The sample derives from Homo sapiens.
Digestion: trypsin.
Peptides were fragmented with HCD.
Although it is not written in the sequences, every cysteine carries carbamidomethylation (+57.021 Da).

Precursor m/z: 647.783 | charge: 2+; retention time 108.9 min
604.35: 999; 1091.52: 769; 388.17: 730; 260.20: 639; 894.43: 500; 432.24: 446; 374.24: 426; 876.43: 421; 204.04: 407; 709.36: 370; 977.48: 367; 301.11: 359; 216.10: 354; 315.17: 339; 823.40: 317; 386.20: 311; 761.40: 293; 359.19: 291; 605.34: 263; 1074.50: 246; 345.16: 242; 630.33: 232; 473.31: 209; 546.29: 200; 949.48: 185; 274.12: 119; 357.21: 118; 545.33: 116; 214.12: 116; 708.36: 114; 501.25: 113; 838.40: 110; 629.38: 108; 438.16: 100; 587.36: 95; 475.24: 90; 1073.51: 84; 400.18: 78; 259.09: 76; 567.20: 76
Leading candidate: (+43.01)-CNTDDTIGDLK, firm
Formula: C50H83N15O23S | Monoisotopic mass: 1293.5507 Da | Species: Homo sapiens | Stretches of unproven order: D5-T6, G8-D9, L10-K11
Peak assignments:
604.35: 999 unassigned; 1091.52: 769 y10; 388.17: 730 unassigned; 260.20: 639 y2; 894.43: 500 unassigned; 432.24: 446 y4; 374.24: 426 unassigned; 876.43: 421 y8; 204.04: 407 b1; 709.36: 370 unassigned; 977.48: 367 y9; 301.11: 359 unassigned; 216.10: 354 unassigned; 315.17: 339 unassigned; 823.40: 317 unassigned; 386.20: 311 unassigned; 761.40: 293 y7; 359.19: 291 unassigned; 605.34: 263 unassigned; 1074.50: 246 y10-17; 345.16: 242 unassigned; 630.33: 232 unassigned; 473.31: 209 unassigned; 546.29: 200 unassigned; 949.48: 185 unassigned; 274.12: 119 unassigned; 357.21: 118 y3-18; 545.33: 116 y5; 214.12: 116 unassigned; 708.36: 114 unassigned; 501.25: 113 unassigned; 838.40: 110 unassigned; 629.38: 108 unassigned; 438.16: 100 unassigned; 587.36: 95 unassigned; 475.24: 90 unassigned; 1073.51: 84 y10-18; 400.18: 78 unassigned; 259.09: 76 unassigned; 567.20: 76 unassigned